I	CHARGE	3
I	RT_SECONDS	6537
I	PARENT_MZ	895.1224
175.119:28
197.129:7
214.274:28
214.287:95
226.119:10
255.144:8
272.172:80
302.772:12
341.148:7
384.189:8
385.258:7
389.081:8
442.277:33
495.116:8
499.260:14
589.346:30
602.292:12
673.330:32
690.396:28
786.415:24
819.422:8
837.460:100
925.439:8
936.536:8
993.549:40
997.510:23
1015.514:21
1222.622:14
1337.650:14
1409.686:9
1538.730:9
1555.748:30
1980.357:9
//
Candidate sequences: {"APQSAFALQTIFADDNGVFTFGIPR": "99%"}
Mods: none
Molecular formula: C124H183N31O36
Calculated monoisotopic mass: 2682.3442 Da
Matched intensity: 72%
Bond coverage: 17 of 24
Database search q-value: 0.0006
Peak labels:
175.119	y1
226.119	PQ internal
255.144	y2-NH3
272.172	y2
384.189	b4
385.258	y3
442.277	y4
589.346	y5
602.292	b6
673.330	b7
690.396	y6
786.415	b8
837.460	y7
936.536	y8
993.549	y9
997.510	b10-H2O
1015.514	b10
1222.622	y11
1337.650	y12
1538.730	y14-NH3
1555.748	y14

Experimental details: The digesting enzyme was trypsin. Which instrument? Q Exactive.